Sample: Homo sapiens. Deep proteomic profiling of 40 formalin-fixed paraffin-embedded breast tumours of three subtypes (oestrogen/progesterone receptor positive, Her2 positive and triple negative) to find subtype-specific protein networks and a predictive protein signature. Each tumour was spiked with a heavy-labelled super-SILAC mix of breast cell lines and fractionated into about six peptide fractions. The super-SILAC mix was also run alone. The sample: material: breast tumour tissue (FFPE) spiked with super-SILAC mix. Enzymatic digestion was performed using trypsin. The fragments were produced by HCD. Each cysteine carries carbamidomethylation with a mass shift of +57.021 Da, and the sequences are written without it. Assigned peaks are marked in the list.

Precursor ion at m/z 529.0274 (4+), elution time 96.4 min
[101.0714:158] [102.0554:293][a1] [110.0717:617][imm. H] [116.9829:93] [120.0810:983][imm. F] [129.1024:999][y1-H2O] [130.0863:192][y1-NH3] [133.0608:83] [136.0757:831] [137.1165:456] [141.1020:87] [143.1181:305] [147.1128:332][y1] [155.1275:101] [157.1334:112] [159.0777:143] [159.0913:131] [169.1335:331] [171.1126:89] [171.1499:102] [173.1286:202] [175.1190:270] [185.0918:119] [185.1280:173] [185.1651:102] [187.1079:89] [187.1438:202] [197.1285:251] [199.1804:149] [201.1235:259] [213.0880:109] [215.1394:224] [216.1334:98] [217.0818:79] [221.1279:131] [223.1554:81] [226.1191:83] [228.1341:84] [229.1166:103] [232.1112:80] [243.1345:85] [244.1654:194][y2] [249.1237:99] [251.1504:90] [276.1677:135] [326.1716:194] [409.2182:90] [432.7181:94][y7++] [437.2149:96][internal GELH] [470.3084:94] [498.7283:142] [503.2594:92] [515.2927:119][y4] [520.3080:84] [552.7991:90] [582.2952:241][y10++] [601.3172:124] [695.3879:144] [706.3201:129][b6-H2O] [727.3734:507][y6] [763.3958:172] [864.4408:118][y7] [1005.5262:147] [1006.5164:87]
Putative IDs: {"EMSKTFIIGELHPDDRPK": "90%"}
Modified residues: none
Chemical formula: C93H149N25O29S
Calculated monoisotopic mass: 2112.0674 Da
Precursor mass error: +6.2 ppm
Intensity explained: 39%
Backbone bonds with an ion: 6 of 17
Neutral mass: 2112.080 Da
Stretches of unproven order: E1-I8, G9-L11, P13-D14, D15-R16